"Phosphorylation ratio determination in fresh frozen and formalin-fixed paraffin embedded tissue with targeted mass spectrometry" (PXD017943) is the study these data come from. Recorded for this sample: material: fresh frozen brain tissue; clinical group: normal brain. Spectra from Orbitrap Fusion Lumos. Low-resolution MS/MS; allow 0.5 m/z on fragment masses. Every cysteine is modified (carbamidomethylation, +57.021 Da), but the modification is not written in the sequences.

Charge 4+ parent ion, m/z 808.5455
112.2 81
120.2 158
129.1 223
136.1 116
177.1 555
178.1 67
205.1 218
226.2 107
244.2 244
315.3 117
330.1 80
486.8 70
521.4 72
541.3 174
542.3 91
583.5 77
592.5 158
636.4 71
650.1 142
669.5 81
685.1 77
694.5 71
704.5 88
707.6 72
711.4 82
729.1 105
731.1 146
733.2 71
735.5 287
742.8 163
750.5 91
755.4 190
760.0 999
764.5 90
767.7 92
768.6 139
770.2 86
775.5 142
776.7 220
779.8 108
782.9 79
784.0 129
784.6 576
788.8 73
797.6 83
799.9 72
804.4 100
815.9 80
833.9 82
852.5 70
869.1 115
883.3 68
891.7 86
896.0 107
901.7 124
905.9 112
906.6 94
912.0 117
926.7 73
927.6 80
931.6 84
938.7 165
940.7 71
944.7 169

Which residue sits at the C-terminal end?
Lysine, written K.

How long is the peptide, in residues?
It contains 26 residues.

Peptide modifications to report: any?
Yes. Present: phosphorylation on S9, phosphorylation on S13 and phosphorylation on S14.

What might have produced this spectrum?
GFEEEHKDS[Phospho]DDDS[Phospho]S[Phospho]DDEQEKKPEAPK [99%]

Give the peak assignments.
mz,ion
120.2,immonium F
129.1,y1-H2O
177.1,a2
205.1,b2
226.2,y2-H2O
244.2,y2
315.3,y3
486.8,b8++
521.4,b9-H3PO4++
541.3,y5
592.5,y10++
636.4,b11-H3PO4++
650.1,y11++
669.5,y6
707.6,y12++
742.8,b12++
760.0,y19-H3PO4+++
797.6,y7
804.4,precursor-H2O++++
926.7,y8

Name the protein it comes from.
Splicing factor 3B subunit 2 (SF3B2, Q13435), residues 423 to 448.

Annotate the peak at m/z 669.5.
The identity of the m/z 669.5 peak is y6: the last 6 residues (KPEAPK), charge 1+.